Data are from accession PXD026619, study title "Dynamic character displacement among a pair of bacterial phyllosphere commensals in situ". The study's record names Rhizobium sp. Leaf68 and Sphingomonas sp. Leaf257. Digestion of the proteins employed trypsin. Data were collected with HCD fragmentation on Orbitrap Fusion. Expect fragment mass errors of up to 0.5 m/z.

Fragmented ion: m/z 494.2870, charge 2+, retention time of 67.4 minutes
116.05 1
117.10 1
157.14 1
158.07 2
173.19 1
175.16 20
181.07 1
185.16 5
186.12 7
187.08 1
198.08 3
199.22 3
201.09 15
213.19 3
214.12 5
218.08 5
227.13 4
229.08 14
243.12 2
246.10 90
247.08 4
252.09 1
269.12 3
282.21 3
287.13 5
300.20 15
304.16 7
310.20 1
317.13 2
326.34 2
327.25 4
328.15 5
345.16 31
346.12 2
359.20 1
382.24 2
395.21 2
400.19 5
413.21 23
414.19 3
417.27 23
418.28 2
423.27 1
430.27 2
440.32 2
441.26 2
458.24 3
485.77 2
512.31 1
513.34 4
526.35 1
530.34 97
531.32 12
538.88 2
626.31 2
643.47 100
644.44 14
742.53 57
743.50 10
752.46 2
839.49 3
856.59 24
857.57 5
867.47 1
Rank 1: MNVILLER
Confidence in the match: confident
Molecular formula: C43H78N12O12S
Precursor mass error: +1.2 ppm
Share of listed intensity explained: 81%
Backbone bonds with an ion: 7 of 7
Protein: Large ribosomal subunit protein bL9 (rplI, A0A147IQT1)
Neutral mass: 986.559 Da
Peak labels: 175.16 (y1); 218.08 (a2); 229.08 (b2-NH3); 246.10 (b2); 287.13 (y2-NH3); 304.16 (y2); 317.13 (a3); 327.25 (b3-H2O); 328.15 (b3-NH3); 345.16 (b3); 400.19 (y3-NH3); 417.27 (y3); 418.28 (y3 isotope); 430.27 (a4); 440.32 (b4-H2O); 458.24 (b4); 513.34 (y4-NH3); 530.34 (y4); 531.32 (y4 isotope); 643.47 (y5); 644.44 (y5 isotope); 742.53 (y6); 743.50 (y6 isotope); 839.49 (y7-NH3); 856.59 (y7); 857.57 (y7 isotope)